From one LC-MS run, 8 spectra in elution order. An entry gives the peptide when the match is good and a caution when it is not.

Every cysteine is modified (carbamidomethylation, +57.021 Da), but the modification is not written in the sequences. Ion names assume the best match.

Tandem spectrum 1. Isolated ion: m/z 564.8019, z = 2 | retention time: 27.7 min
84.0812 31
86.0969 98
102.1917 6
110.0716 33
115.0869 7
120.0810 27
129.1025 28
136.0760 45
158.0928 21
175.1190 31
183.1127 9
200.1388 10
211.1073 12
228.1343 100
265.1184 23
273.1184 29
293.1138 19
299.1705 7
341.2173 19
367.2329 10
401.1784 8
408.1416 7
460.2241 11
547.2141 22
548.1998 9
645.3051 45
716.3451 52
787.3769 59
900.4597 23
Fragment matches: 175.1190 is y1, 460.2241 is y4, 645.3051 is y6, 716.3451 is y7, 787.3769 is y8, 900.4597 is y9, 228.1343 is b2, 341.2173 is b3, 158.0928 is y1-NH3, 211.1073 is b2-NH3, 200.1388 is a2, 299.1705 is internal NLA, 86.0969 is immonium L/I
Putative peptide: LNLAAGQGNNR picked at isotope +1, 99%
Modifications: none

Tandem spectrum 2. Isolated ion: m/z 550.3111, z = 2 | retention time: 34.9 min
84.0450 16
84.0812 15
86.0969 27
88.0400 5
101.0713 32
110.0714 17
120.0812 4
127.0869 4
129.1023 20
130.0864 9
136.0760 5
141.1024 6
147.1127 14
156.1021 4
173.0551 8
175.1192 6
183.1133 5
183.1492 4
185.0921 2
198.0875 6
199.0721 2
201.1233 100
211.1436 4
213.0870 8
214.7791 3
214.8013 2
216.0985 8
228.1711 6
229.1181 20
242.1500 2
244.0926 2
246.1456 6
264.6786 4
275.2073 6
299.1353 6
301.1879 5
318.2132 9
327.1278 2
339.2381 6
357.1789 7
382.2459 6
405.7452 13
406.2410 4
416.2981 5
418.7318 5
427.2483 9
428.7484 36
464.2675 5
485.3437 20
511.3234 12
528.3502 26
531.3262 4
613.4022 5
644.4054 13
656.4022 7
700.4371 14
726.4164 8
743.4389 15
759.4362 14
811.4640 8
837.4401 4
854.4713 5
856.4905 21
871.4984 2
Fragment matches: 147.1127 is y1, 318.2132 is y2, 528.3502 is y4, 656.4022 is y6, 743.4389 is y7, 871.4984 is y8, 229.1181 is b2, 357.1789 is b3, 129.1023 is y1-H2O, 130.0864 is y1-NH3, 301.1879 is y2-NH3, 511.3234 is y4-NH3, 726.4164 is y7-NH3, 854.4713 is y8-NH3, 427.2483 is y8-H2O++, 88.0400 is a1, 201.1233 is a2, 183.1492 is internal PL-CO, 198.0875 is internal QS-H2O, 211.1436 is internal PL, 216.0985 is internal QS, 242.1500 is internal IQ, 382.2459 is internal PLK(+43.01), 84.0450 is immonium Q-NH3, 84.0812 is immonium K-NH3, 86.0969 is immonium L/I, 101.0713 is immonium Q
Putative peptide: DIQSGAPLK(+43.01)K, 90%
Modifications: carbamylation on K9

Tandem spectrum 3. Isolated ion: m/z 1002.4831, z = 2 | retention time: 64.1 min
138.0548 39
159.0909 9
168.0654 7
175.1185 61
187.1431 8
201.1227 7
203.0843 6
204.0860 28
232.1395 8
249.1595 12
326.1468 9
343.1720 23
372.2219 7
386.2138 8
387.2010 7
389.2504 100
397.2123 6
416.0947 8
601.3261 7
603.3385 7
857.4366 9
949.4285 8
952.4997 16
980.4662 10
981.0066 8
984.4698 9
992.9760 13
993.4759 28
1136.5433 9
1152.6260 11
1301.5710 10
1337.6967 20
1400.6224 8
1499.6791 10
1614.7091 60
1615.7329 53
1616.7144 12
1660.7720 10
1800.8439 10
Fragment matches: 175.1185 is y1, 389.2504 is y3, 603.3385 is y5, 952.4997 is y8, 1152.6260 is y10, 1337.6967 is y12, 1660.7720 is y14, 343.1720 is b3, 1301.5710 is b11, 1400.6224 is b12, 1499.6791 is b13, 1614.7091 is b14, 372.2219 is y3-NH3, 326.1468 is b3-NH3, 992.9760 is parent-H2O++, 993.4759 is parent-NH3++, 201.1227 is internal SL
Putative peptide: ARDYCGQSLSYVVDTLR picked at isotope +1, 99%
Modifications: only the fixed ones

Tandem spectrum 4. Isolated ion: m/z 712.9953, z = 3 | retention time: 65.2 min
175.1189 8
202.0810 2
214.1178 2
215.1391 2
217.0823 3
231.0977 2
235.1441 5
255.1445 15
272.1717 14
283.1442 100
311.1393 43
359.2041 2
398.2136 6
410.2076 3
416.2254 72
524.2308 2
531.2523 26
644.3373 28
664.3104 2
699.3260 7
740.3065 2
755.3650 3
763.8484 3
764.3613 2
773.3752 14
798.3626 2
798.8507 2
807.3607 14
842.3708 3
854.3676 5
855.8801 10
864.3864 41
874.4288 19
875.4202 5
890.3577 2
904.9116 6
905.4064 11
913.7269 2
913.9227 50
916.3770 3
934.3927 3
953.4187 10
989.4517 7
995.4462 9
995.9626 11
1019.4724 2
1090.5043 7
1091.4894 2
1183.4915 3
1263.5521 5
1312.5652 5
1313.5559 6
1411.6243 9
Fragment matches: 175.1189 is y1, 272.1717 is y2, 359.2041 is y3, 416.2254 is y4, 531.2523 is y5, 644.3373 is y6, 773.3752 is y7, 874.4288 is y8, 989.4517 is y9, 1090.5043 is y10, 763.8484 is y14++, 807.3607 is y15++, 864.3864 is y16++, 913.9227 is y17++, 995.4462 is y18++, 311.1393 is b2, 410.2076 is b3, 934.3927 is b8, 1263.5521 is b11, 255.1445 is y2-NH3, 398.2136 is y4-H2O, 755.3650 is y7-H2O, 798.3626 is y15-H2O++, 798.8507 is y15-NH3++, 855.8801 is y16-NH3++, 904.9116 is y17-H2O++, 905.4064 is y17-NH3++, 916.3770 is b8-H2O, 283.1442 is a2, 202.0810 is internal NS, 214.1178 is internal VN, 215.1391 is internal TL, 217.0823 is internal TD, 231.0977 is internal TE
Putative peptide: FYVNSEATLTDTELDGSPR with a sodium ion in place of a proton (+21.982 Da); the site is not settled, 90%

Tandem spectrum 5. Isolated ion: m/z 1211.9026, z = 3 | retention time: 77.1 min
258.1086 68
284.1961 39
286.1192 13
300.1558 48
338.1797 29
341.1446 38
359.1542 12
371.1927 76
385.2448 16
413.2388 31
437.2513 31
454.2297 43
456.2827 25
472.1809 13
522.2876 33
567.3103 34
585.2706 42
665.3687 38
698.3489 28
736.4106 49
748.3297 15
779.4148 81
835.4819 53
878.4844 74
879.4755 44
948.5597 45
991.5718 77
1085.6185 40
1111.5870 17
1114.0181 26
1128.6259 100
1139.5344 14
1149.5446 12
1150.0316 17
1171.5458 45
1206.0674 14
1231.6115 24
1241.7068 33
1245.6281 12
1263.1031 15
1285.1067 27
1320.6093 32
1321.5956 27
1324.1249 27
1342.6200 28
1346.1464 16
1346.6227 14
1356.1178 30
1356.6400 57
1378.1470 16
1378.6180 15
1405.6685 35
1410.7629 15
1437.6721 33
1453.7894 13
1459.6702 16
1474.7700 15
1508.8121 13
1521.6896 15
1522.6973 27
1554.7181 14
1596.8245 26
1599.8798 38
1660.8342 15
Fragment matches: 338.1797 is y2, 437.2513 is y3, 736.4106 is y6, 835.4819 is y7, 948.5597 is y8, 1085.6185 is y9, 1474.7700 is y12, 1660.8342 is y14, 1114.0181 is y18++, 1171.5458 is y19++, 1285.1067 is y21++, 1342.6200 is y22++, 1378.1470 is y23++, 1459.6702 is y24++, 284.1961 is b3, 413.2388 is b4, 1139.5344 is y19-CH4SO++, 567.3103 is b6-H2O, 698.3489 is b7-H2O, 385.2448 is a4, 258.1086 is internal GEA, 300.1558 is internal LGE, 359.1542 is internal GEAT, 371.1927 is internal LGEA
Putative peptide: ILGEATMYADNIDTEYE(+43.99)ADM(+15.99)ELHLVNGKVYR, 40%; alternatively ILGEATMYADNIDTE(+43.99)YEADM(+15.99)ELHLVNGKVYR, 40%
The doubt is over which residue is modified.

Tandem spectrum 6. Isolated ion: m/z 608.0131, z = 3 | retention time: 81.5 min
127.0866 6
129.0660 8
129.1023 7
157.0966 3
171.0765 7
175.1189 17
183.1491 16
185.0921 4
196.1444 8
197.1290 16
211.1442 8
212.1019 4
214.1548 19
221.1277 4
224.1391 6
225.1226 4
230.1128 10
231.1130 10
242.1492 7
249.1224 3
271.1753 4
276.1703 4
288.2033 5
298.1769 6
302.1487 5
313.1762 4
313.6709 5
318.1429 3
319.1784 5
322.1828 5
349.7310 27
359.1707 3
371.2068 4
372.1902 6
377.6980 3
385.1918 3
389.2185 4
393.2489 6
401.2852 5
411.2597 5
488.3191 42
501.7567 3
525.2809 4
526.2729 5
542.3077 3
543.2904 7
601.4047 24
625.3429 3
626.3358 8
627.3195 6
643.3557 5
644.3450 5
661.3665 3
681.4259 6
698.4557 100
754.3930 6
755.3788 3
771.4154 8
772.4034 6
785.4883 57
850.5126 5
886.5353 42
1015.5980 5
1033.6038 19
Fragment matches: 175.1189 is y1, 288.2033 is y2, 401.2852 is y3, 488.3191 is y4, 601.4047 is y5, 698.4557 is y6, 349.7310 is y6++, 785.4883 is y7, 393.2489 is y7++, 886.5353 is y8, 1033.6038 is y9, 242.1492 is b2, 389.2185 is b3, 661.3665 is b5, 271.1753 is y2-NH3, 681.4259 is y6-NH3, 1015.5980 is y9-H2O, 224.1391 is b2-H2O, 225.1226 is b2-NH3, 371.2068 is b3-H2O, 372.1902 is b3-NH3, 542.3077 is b4-H2O, 543.2904 is b4-NH3, 643.3557 is b5-H2O, 644.3450 is b5-NH3, 322.1828 is b5-H2O++, 771.4154 is b6-H2O, 772.4034 is b6-NH3, 214.1548 is a2, 157.0966 is internal SP-CO, 183.1491 is internal PL-CO, 185.0921 is internal SP, 211.1442 is internal PL, 212.1019 is internal TQ-H2O, 221.1277 is internal FT-CO, 230.1128 is internal TQ, 231.1130 is internal FT-H2O, 249.1224 is internal FT, 298.1769 is internal SPL, 319.1784 is internal FK(+43.01), 411.2597 is internal PLSL
Putative peptide: QIFK(+43.01)TQFTSPLSLIR, 90%
Modifications: carbamylation on K4

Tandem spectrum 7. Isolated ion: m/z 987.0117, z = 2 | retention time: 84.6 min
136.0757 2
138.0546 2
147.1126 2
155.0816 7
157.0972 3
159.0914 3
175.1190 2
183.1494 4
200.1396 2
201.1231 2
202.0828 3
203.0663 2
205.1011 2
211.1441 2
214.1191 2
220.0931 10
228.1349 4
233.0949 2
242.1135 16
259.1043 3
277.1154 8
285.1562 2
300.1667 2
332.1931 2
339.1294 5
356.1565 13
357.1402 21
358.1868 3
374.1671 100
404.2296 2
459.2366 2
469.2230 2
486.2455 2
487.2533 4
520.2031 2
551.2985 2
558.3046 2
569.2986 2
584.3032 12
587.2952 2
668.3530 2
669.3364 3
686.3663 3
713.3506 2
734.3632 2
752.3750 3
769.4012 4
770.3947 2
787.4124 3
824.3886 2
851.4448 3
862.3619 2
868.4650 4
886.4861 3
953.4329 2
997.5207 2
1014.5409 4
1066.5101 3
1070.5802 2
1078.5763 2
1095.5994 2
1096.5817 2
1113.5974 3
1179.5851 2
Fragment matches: 220.0931 is y2, 277.1154 is y3, 374.1671 is y4, 487.2533 is y5, 584.3032 is y6, 713.3506 is y7, 201.1231 is b2, 558.3046 is b4, 686.3663 is b5, 787.4124 is b6, 886.4861 is b7, 1014.5409 is b8, 1113.5974 is b9, 202.0828 is y2-H2O, 203.0663 is y2-NH3, 259.1043 is y3-H2O, 356.1565 is y4-H2O, 357.1402 is y4-NH3, 668.3530 is b5-H2O, 669.3364 is b5-NH3, 769.4012 is b6-H2O, 770.3947 is b6-NH3, 868.4650 is b7-H2O, 997.5207 is b8-NH3, 1095.5994 is b9-H2O, 1096.5817 is b9-NH3, 155.0816 is internal PG, 183.1494 is internal PL-CO, 200.1396 is internal VQ-CO, 211.1441 is internal PL, 228.1349 is internal VQ, 242.1135 is internal PGS, 300.1667 is internal K(+43.01)Q, 358.1868 is internal WK(+43.01), 459.2366 is internal TWK(+43.01), 486.2455 is internal WK(+43.01)Q, 587.2952 is internal TWK(+43.01)Q, 159.0914 is immonium W
Putative peptide: VTWK(+43.01)QTVQVFEPLPGSN, 85%
Modifications: carbamylation on K4

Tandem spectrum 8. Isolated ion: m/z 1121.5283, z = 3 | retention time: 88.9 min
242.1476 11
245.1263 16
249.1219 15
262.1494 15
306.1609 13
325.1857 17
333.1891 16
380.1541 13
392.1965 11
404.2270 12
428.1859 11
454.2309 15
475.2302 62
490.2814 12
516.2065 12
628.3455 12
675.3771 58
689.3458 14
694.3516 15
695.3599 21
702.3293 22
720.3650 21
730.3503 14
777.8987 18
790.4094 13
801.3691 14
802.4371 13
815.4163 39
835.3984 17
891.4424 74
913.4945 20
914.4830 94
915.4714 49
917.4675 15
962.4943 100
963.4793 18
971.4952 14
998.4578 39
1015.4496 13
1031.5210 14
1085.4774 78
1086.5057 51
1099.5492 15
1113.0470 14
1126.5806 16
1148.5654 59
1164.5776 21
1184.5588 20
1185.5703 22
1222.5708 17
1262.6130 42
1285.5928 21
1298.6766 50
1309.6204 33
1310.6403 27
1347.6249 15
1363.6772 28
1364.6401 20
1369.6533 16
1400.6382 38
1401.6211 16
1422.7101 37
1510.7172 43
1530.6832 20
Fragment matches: 262.1494 is y2, 333.1891 is y3, 404.2270 is y4, 675.3771 is y7, 790.4094 is y8, 891.4424 is y9, 962.4943 is y10, 1148.5654 is y11, 1262.6130 is y12, 1363.6772 is y13, 1510.7172 is y14, 1530.6832 is y26++, 245.1263 is y2-NH3, 1184.5588 is b11-NH3, 325.1857 is internal PNI, 454.2309 is internal PNIE, 1185.5703 is b11-NH3 isotope
Putative peptide: TVTPNIEFQGNDYWWFTNWATDGTLAASR picked at isotope +1, 85%
Modifications: none

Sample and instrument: organism=Dreissena polymorpha. The study looks for immune proteins of the zebra mussel Dreissena polymorpha by exposing pooled hemolymph ex vivo for 4 h to the protozoan Cryptosporidium parvum or to RNA poly I:C (a virus mimic), against unexposed controls. Hemocytes and plasma were analysed separately by label-free shotgun proteomics, with five replicates per condition and compartment. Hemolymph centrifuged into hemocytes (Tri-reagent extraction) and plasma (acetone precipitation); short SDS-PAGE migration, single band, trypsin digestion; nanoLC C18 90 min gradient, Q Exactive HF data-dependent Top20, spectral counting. The proteins underwent trypsin digestion. Spectrometer: Q Exactive HF.